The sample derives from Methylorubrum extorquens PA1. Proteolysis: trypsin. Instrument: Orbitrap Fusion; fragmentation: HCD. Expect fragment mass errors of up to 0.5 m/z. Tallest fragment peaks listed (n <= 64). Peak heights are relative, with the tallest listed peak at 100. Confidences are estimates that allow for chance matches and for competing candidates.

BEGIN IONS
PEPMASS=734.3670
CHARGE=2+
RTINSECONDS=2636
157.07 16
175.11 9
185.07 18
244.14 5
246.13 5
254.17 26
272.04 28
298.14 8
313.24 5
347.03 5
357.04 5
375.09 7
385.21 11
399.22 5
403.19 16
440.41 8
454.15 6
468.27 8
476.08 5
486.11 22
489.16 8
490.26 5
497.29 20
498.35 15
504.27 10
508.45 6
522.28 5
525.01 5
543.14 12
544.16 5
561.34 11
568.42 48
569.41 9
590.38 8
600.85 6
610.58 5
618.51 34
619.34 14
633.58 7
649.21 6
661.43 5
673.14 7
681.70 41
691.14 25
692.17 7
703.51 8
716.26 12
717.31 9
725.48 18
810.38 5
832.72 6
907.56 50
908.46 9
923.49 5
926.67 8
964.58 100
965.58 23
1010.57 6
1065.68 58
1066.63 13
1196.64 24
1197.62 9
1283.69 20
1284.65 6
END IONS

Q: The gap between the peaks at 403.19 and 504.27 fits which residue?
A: The two peaks differ by 101.08; this matches threonine (T), residue mass 101.05.

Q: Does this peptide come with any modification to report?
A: No modifications to list.

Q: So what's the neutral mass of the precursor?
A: 1466.719 Da; that is (m/z − 1.00728) times 2.

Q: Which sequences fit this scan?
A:
1. SPSMTGPEIAGPAPR - high

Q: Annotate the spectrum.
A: 175.11 [y1+], 440.41 [y4+], 497.29 [y5+], 568.42 [y6+], 810.38 [y8+], 907.56 [y9+], 964.58 [y10+], 1065.68 [y11+], 1283.69 [y13+], 691.14 [y14++], 185.07 [b2+], 403.19 [b4+], 504.27 [b5+], 561.34 [b6+], 385.21 [b4-H2O+], 486.11 [b5-H2O+], 543.14 [b6-H2O+], 1010.57 [b11-H2O+], 244.14 [a3+], 157.07 [a2+ or y1-H2O+], 254.17 [b3-H2O+ or y2-H2O+], 272.04 [b3+ or y2+], 1196.64 [y12+ or b13+], 725.48 [precursor-H2O++], 544.16 [b6-H2O+ isotope], 569.41 [y6+ isotope], 908.46 [y9+ isotope], 965.58 [y10+ isotope], 1066.63 [y11+ isotope], 1284.65 [y13+ isotope]

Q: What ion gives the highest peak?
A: m/z: 964.58 | Ion: y10+ | Description: the last 10 residues (GPEIAGPAPR), charge 1+

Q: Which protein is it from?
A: 4-hydroxy-3-methylbut-2-en-1-yl diphosphate synthase (flavodoxin) (ispG, A0A2N9AUL0), residues 18 to 32.